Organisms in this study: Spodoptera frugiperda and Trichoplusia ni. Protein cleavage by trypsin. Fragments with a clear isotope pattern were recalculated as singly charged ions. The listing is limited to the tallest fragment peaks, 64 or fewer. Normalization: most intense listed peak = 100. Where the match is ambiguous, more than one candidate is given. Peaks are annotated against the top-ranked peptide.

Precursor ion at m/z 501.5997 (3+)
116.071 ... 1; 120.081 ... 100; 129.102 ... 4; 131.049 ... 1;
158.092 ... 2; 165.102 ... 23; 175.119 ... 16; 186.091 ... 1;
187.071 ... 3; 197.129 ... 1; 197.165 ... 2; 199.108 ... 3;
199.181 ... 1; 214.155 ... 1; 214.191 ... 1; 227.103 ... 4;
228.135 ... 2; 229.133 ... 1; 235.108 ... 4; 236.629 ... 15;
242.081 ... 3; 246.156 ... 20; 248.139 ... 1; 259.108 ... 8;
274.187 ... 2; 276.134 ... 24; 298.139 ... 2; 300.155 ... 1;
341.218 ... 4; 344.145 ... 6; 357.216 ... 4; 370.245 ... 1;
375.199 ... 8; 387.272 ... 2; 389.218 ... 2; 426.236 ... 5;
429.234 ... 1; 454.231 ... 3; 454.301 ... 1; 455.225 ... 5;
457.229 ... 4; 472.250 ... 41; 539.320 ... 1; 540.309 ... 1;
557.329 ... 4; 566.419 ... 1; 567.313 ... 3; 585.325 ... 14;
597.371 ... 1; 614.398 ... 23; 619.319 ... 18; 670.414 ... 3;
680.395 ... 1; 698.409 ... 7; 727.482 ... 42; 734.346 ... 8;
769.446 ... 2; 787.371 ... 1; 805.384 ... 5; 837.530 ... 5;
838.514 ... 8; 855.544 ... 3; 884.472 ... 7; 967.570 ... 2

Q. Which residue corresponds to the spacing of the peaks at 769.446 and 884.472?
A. Peak-to-peak difference 115.026; matches aspartate (D), residue mass 115.027.

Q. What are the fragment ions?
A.
120.081  imm F
158.092  y1-NH3
175.119  y1
187.071  AD internal
199.108  PE-CO internal
214.191  a2
227.103  PE internal
236.629  y4^2+
246.156  y2
298.139  PEA internal
300.155  LAD internal
344.145  LDD internal
357.216  b3
375.199  y3
454.231  b4-H2O
455.225  y4-NH3
457.229  LDDL internal
472.250  y4
557.329  a5
567.313  b5-H2O
585.325  b5
619.319  y5
670.414  a6
680.395  b6-H2O
698.409  b6
734.346  y6
769.446  b7
787.371  y7-H2O
805.384  y7
884.472  b8

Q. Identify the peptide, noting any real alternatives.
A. {"KLDDLLADFPEAR": "99%"}

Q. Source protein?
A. Uncharacterized protein LOC118280730 isoform X1 (LOC118280730, A0A9R0EZR4, Spodoptera frugiperda), residues 452 to 464; number of other genes with the same peptide: 2.

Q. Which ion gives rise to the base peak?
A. The peak at m/z 120.081 is assigned to imm F, which represents the immonium ion of phenylalanine.

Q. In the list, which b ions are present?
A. b3, b5, b6, b7 and b8.